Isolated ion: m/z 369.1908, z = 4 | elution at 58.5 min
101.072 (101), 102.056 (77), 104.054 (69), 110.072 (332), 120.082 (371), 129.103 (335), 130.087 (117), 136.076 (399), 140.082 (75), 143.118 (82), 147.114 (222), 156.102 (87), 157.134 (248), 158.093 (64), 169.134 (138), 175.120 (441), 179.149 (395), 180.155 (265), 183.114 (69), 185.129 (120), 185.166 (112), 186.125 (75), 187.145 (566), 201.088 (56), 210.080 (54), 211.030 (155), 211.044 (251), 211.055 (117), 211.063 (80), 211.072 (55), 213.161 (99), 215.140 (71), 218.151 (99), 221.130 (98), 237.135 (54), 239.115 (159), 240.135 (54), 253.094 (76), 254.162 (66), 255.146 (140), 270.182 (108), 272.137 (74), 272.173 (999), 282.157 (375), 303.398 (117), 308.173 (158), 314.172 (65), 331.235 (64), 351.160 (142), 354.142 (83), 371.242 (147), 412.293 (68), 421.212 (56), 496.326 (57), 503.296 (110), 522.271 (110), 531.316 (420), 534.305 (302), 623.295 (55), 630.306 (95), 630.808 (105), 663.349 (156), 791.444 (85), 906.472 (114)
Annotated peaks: 175.120 is y1 +R | 272.173 is y2 +P | 371.242 is y3 +V | 186.125 is y3^2 | 534.305 is y4 +Y | 663.349 is y5 +E | 791.444 is y6 +K | 906.472 is y7 +D | 522.271 is y8^2 +H | 630.306 is y10^2 +DT | 215.140 is b2 +TL | 158.093 is y1-NH3 | 254.162 is y2-H2O | 255.146 is y2-NH3 | 187.145 is a2 | 354.142 is DTH internal | 421.212 is KEY internal | 102.056 is imm. E | 110.072 is imm. H | 136.076 is imm. Y | 630.808 is y10^2 13C
Likeliest peptide: TLDTHDKEYVPR, probability 0.99
Modifications: none
Error: +5.5 ppm
Share of listed intensity explained: 43%
Protein's organism: Drosophila melanogaster
Residues whose order the peaks leave open: T1-L2, D3-T4

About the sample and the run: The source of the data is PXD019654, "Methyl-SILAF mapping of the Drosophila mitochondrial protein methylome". Species sampled: Drosophila melanogaster. Digestion: trypsin. For these spectra the fragmentation method was HCD.